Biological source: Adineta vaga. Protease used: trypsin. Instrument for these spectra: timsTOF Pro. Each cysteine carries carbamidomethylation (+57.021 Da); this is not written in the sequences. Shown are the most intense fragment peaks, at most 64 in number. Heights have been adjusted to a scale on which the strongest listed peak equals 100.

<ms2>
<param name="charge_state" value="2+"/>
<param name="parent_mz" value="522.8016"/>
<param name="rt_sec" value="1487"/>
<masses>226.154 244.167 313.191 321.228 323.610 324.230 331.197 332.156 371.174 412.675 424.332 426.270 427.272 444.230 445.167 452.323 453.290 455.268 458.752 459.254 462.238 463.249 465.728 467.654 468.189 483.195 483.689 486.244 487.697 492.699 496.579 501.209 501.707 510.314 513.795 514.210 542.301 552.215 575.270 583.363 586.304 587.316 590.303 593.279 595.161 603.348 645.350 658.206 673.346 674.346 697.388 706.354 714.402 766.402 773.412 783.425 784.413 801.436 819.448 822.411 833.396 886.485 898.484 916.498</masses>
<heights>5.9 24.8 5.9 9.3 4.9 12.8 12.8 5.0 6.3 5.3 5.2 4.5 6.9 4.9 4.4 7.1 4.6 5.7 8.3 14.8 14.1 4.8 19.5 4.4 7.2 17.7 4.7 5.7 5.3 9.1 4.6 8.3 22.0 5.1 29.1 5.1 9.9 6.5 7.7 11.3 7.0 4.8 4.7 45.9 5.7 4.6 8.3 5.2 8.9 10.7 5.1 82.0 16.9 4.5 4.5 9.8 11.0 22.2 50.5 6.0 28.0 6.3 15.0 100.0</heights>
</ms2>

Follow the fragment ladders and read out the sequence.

A neutral mass of 1043.589 Da follows from the precursor at m/z 522.8016 with charge 2+.

In the y series, reading runs from the C-terminus and begins at water plus a proton (19.018):
y2 244.167: +225.149 = perhaps K + P (order unknown)
y3 331.197: +87.030 = S
y4 462.238: +131.041 = M
y5 593.279: +131.041 = M
y7 819.448: +226.169 = tentatively L/I + L/I
y8 916.498: +97.050 = P
Step from the final y ion to the whole peptide (MH+): 128.10 = K

b series, read from the N-terminus, starting from a proton (1.007):
b2 226.154: +225.147 = perhaps K + P (order unknown)
b4 452.323: +226.169 = tentatively L/I + L/I
b5 583.363: +131.040 = M
b6 714.402: +131.039 = M
b7 801.436: +87.034 = S
b8 898.484: +97.048 = P
Gap from the last b ion to MH+ - H2O: 128.10 = K

Partial sequence: KP<gap 226.169>MMSPK.

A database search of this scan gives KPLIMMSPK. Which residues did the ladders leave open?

LI accounts for the 226.169 gap (calc. 226.168).
The whole peptide comes to 1043.587 Da, against 1043.589 measured.

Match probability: 99%
Peak assignments: 916.498 [y8+], 819.448 [y7+], 593.279 [y5+], 513.795 [precursor-H2O++], 244.167 [y2+], 801.436 [b7+], 714.402 [b6+], 898.484 [b8+], 462.238 [y4+], 324.230 [internal PLI], 331.197 [y3+], 583.363 [b5+], 784.413 [b7-NH3+], 783.425 [b7-H2O+], 321.228 [b3-H2O+], 458.752 [y8++], 575.270 [y5-H2O+], 452.323 [b4+], 586.304 [internal PLIMM], 226.154 [b2+], 455.268 [internal PLIM], 444.230 [y4-H2O+]